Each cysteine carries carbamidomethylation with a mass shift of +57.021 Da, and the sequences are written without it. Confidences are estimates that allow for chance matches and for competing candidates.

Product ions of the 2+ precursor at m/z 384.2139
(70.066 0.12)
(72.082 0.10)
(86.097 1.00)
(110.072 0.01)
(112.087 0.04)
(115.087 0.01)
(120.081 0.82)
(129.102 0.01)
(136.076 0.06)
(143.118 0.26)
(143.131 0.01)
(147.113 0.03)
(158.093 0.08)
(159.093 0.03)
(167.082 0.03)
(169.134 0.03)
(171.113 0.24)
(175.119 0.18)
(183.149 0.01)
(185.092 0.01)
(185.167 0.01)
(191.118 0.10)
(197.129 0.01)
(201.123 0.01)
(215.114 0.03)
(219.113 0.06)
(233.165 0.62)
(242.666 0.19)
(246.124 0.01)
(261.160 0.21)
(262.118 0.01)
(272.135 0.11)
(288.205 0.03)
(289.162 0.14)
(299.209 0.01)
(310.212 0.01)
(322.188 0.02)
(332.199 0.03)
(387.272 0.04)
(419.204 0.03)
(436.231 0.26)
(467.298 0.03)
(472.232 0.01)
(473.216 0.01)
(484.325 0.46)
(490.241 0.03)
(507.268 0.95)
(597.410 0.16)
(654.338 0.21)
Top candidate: LFAFGGR, probability 0.99
Mods: none; Theoretical neutral mass: 766.4126 Da; Mass error: +0.8 ppm; Matched intensity: 71%; Precursor neutral mass: 766.413 Da; Order not fixed by the main ion series: none
Peaks accounted for: imm(L/I) (86.097); imm(R-NH3) (112.087); imm(F) (120.081); y1-NH3 (158.093); y1 (175.119); FA-CO internal (191.118); y2-NH3 (215.114); FA internal (219.113); a2 (233.165); b2 (261.160); FGG internal (262.118); y3-NH3 (272.135); y3 (289.162); b3 (332.199); y4-NH3 (419.204); y4 (436.231); y5-NH3 (490.241); y5 (507.268); y6 (654.338)

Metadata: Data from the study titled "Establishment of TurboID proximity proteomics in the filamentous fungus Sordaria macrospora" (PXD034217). organism=Sordaria macrospora. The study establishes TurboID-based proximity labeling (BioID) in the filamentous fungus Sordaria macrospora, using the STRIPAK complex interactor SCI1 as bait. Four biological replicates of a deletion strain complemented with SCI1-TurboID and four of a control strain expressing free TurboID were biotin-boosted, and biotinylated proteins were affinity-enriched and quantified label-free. Sample conditions: material: mycelium; medium: Sordaria Westergaard's medium with 50 nM biotin and 40 mg/L arginine; time: 4 days growth; treatment: biotin boost 10 µM, 30 min; extract: biotin affinity purification (Strep-Tactin). The proteins had been digested by trypsin. The mass spectrometer used for acquisition was Q Exactive HF. Fragment peaks have been charge-reduced to 1+ wherever their charge could be determined.